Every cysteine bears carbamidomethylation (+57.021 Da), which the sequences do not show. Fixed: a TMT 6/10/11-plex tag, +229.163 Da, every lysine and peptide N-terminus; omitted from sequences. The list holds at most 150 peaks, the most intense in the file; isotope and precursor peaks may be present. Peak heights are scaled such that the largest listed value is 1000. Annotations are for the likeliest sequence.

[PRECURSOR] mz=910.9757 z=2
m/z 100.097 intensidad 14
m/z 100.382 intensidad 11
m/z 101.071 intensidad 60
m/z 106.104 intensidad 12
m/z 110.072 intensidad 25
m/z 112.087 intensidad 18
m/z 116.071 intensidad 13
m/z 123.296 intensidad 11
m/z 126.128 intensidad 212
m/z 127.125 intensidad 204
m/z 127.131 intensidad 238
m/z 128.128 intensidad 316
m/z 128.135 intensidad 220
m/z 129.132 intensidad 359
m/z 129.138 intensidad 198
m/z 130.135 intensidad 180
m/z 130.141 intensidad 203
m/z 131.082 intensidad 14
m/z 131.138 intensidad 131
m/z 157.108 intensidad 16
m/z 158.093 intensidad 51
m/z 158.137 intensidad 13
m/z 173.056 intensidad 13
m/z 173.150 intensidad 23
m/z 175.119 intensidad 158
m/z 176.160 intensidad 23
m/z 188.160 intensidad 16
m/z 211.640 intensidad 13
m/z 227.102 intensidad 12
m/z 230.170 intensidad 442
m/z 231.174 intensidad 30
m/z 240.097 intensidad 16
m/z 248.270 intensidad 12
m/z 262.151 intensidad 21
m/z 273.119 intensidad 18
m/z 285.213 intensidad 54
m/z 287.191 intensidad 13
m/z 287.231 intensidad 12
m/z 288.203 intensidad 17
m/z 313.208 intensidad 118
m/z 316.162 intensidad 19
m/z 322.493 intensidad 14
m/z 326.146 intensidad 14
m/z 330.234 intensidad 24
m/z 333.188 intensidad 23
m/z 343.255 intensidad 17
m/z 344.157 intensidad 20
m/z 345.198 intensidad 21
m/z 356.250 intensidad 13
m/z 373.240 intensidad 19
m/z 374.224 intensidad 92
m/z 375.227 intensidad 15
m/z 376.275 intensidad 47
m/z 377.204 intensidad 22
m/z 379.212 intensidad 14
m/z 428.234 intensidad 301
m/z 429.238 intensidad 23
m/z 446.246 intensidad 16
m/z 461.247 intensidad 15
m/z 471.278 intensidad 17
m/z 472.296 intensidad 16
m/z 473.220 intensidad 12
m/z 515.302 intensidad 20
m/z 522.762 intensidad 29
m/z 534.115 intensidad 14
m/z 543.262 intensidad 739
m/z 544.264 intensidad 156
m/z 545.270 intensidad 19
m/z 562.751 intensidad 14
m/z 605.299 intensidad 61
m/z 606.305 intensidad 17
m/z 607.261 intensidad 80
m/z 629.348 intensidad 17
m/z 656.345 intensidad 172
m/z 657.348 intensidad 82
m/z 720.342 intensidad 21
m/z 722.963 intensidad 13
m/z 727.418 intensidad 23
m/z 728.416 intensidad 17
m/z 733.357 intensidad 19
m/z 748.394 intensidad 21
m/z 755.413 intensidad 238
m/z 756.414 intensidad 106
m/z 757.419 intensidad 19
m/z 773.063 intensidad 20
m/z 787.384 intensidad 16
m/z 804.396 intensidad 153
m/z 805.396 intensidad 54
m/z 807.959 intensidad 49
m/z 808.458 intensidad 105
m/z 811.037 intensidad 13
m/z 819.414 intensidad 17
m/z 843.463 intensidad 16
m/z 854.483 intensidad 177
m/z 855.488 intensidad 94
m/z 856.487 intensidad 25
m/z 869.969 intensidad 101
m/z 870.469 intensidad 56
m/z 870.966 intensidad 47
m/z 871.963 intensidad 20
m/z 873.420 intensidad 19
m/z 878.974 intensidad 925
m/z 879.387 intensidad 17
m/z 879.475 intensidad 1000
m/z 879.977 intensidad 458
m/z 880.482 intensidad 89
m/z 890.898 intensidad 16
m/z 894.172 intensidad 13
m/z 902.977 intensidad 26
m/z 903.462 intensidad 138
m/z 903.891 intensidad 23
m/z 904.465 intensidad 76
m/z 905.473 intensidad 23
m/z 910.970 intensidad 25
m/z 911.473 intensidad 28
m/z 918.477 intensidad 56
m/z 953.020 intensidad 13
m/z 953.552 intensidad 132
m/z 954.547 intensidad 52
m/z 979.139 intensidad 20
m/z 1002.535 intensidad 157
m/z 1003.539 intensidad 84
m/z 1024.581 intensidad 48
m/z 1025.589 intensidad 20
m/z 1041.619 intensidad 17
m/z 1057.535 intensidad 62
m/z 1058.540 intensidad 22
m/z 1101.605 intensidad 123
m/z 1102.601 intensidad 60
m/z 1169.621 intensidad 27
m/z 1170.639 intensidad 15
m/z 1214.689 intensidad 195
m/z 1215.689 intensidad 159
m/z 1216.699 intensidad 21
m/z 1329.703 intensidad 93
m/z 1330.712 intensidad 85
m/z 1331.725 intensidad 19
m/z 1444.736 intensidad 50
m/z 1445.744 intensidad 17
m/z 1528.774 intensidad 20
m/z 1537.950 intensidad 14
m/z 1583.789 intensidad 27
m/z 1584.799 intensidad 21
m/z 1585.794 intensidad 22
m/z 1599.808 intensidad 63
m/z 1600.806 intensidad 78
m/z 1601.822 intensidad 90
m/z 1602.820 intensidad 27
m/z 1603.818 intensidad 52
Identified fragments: 101.071 Q immonium | 112.087 R-17 immonium | 126.128 reporter ion | 127.125 reporter ion | 127.131 reporter ion | 128.128 reporter ion | 128.135 reporter ion | 129.132 reporter ion | 129.138 reporter ion | 130.135 reporter ion | 130.141 reporter ion | 131.138 reporter ion | 157.108 y1-18 | 158.093 y1-17 | 175.119 y1 | 230.170 tag ion | 231.174 tag ion iso1 | 262.151 y2 | 273.119 int QGS | 316.162 y3-17 | 333.188 y3 | 344.157 int AQGS | 377.204 b1 | 428.234 b2-64 | 429.238 b2-64 iso1 | 461.247 y4 | 543.262 b3-64 | 544.264 b3-64 iso1 | 545.270 b3-64 iso2 | 605.299 y6 | 606.305 y6 iso1 | 607.261 b3 | 656.345 y13-18^2 | 720.342 b4 | 733.357 y7 | 755.413 b5-64 | 756.414 b5-64 iso1 | 757.419 b5-64 iso2 | 804.396 y8 | 805.396 y8 iso1 | 819.414 b5 | 854.483 b6-64 | 855.488 b6-64 iso1 | 856.487 b6-64 iso2 | 878.974 prec-64^2 | 879.475 prec-64^2 iso1 | 879.977 prec-64^2 iso2 | 880.482 prec-64^2 iso3 | 903.462 y9 | 904.465 y9 iso1 | 905.473 y9 iso2 | 910.970 prec^2 | 911.473 prec^2 iso1 | 918.477 b6 | 953.552 b7-64 | 954.547 b7-64 iso1 | 1002.535 y10 | 1003.539 y10 iso1 | 1024.581 b8-64 | 1025.589 b8-64 iso1 | 1101.605 y11 | 1102.601 y11 iso1 | 1214.689 y12 | 1215.689 y12 iso1 | 1216.699 y12 iso2 | 1329.703 y13 | 1330.712 y13 iso1 | 1331.725 y13 iso2 | 1444.736 y14 | 1445.744 y14 iso1
What it could be:
1. M[+15.9949]DDIVVVAQGSQASR - 99%
PTMs: oxidation on M1 | Calculated mass: 1819.9301 Da | Error: +3.7 ppm | Share of listed intensity explained: 82% | Bond coverage: 13 of 14 | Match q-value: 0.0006 | From protein: BLOC-1-related complex subunit 5 (Borcs5, Q9D920) | Protein's organism: Mus musculus | Residues the ladder does not order: G10-S11

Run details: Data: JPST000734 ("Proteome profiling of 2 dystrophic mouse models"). organism=Mus musculus. The digesting enzyme was trypsin. These are HCD spectra acquired on Q Exactive.